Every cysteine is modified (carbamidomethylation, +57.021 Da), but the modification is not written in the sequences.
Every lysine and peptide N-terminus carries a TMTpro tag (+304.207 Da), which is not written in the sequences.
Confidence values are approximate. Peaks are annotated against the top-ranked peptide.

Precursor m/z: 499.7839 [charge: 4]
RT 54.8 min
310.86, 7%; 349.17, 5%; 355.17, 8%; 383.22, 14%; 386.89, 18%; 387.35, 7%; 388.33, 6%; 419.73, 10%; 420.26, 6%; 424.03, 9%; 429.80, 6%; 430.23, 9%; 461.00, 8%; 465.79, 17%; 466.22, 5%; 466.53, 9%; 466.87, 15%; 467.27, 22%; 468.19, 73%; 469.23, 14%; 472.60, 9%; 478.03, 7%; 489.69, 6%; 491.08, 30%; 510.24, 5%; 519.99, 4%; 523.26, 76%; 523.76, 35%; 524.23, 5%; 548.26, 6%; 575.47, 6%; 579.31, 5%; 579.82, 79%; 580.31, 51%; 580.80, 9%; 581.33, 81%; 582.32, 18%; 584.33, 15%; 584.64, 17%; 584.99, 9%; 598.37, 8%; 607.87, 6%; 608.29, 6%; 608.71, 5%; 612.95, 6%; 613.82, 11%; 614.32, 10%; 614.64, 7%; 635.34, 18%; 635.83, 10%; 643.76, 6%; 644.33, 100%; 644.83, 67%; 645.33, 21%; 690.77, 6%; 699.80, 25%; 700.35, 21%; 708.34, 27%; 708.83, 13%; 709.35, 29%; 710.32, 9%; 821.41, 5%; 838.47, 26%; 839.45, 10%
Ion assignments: [(644.33, "y8^2+"), (581.33, "b2"), (579.82, "y7^2+"), (523.26, "y6^2+"), (468.19, "b1"), (709.35, "b3"), (708.34, "y9^2+"), (838.47, "b4"), (582.32, "b2 isotope"), (465.79, "y5^2+"), (469.23, "b1 isotope"), (383.22, "y3"), (839.45, "b4 isotope"), (710.32, "b3 isotope"), (821.41, "b4-NH3")]
Best match: YLQELDKDHAR 0.99
Molecular formula: C76[13C]14H144N20[15N]4O26; Mass error: +1.5 ppm; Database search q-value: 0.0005; Measured neutral mass: 1995.106 Da

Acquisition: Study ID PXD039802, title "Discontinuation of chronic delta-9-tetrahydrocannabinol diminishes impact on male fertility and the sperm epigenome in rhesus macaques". Sample organism: Macaca mulatta. Sample details: run type: fraction series; material: seminal fluid; mixed conditions: pre-THC, moderate THC, heavy THC and post-discontinuation samples plus pooled reference. Digestion enzyme: trypsin. For these measurements the instrument was Orbitrap Fusion. Fragment m/z values are accurate only to about 0.5.